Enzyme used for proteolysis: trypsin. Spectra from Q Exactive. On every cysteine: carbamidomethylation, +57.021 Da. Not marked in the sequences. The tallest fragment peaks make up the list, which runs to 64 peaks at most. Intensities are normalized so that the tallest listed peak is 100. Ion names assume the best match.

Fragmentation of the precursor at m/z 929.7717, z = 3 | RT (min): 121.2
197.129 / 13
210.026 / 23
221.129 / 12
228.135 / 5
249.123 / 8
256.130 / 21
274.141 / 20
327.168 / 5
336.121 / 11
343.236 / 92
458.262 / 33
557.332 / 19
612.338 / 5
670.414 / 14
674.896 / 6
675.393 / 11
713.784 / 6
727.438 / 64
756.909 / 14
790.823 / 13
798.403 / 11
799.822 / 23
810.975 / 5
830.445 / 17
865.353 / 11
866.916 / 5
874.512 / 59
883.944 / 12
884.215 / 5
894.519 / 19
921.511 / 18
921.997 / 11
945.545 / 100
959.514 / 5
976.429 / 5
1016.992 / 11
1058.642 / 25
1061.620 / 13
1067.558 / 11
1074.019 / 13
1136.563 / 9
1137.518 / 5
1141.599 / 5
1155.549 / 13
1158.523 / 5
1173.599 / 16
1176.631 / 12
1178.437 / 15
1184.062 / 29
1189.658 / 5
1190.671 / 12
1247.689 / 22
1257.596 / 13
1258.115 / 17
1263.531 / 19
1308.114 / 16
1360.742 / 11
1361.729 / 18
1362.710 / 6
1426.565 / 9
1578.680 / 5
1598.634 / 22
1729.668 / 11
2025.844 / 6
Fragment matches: 343.236: y(3) +PVK, 458.262: y(4) +D, 557.332: y(5) +V, 670.414: y(6) +I, 727.438: y(7) +G, 874.512: y(8) +F, 945.545: y(9) +A, 1058.642: y(10) +I, 1189.658: y(11) +M, 1361.729: y(13) +GD, 866.916: y(16)²⁺ +GE[+21.9819]Y, 1016.992: y(19)²⁺ +AQT, 1074.019: y(20)²⁺ +N, 1155.549: y(21)²⁺ +Y, 1184.062: y(22)²⁺ +G, 1257.596: y(23)²⁺ +F, 1308.114: y(24)²⁺ +T, 274.141: b(3) +TAT, 1263.531: b(12), 1426.565: b(13) +Y, 1598.634: b(15) +GD, 1729.668: b(16) +M, 256.130: b(3)-H2O, 197.129: int(PV), 221.129: int(TF-CO), 249.123: int(TF), 336.121: int(YGD)
Assignment: TATFGYNAQTGEYGDMIAFGIVDPVK, carrying a sodium ion in place of a proton (+21.982 Da) at an undetermined site
How sure: strong, 90%
Precursor neutral mass: 2786.293 Da